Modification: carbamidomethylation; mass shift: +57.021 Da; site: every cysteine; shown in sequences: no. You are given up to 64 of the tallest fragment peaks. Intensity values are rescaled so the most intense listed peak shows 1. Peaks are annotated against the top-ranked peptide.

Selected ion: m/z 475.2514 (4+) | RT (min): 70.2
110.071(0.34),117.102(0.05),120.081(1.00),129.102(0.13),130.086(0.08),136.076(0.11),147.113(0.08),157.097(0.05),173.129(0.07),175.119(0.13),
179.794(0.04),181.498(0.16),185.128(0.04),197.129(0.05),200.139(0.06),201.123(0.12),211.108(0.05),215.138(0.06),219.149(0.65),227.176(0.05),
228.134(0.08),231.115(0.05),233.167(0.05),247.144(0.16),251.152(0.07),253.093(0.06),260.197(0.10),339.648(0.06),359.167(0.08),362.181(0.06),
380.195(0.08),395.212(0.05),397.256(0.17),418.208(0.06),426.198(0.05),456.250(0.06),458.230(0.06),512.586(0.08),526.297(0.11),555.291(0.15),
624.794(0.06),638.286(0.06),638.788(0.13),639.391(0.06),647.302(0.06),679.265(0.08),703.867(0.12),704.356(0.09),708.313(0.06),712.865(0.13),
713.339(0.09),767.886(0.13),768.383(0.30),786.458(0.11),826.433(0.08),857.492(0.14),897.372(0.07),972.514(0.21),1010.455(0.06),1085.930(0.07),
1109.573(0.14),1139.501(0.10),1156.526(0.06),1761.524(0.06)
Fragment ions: Imm-H = 110.071; Imm-F = 120.081; y(1)-H2O = 129.102; y(1)-NH3 = 130.086; y(1) = 147.113; internal VQ-CO = 200.139; a(2) = 219.149; internal VQ = 228.134; b(2) = 247.144; internal HL = 251.152; internal HD = 253.093; y(2) = 260.197; internal LEH-H2O = 362.181; internal LEH = 380.195; y(3) = 397.256; y(4) = 526.297; y(9)(2+) = 555.291; y(5) = 639.391; y(12)-H2O(2+) = 703.867; y(12)-NH3(2+) = 704.356; y(12)(2+) = 712.865; y(13)-H2O(2+) = 767.886; y(13)-NH3(2+) = 768.383; y(6) = 786.458; y(14)(2+) = 826.433; y(7) = 857.492; y(8) = 972.514; y(9) = 1109.573
Candidates:
1. VFVQESVHDAFLEHLK - 99%
Modified residues: none
Calculated monoisotopic mass: 1896.9734 Da
Mass error: +1.6 ppm
Protein's organism: Toxoplasma gondii
Precursor neutral mass: 1896.976 Da
Order not shown by the fragments: V1-F2, V3-Q4, E5-V7

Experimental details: The sample was taken from Toxoplasma gondii ME49. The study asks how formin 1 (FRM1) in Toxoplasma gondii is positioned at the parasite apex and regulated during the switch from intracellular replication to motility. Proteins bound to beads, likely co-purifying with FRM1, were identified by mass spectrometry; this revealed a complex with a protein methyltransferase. Conditions of this sample: strain: ME49; extract: in-gel tryptic digest. Digestion: trypsin. The spectra were recorded on Orbitrap Eclipse.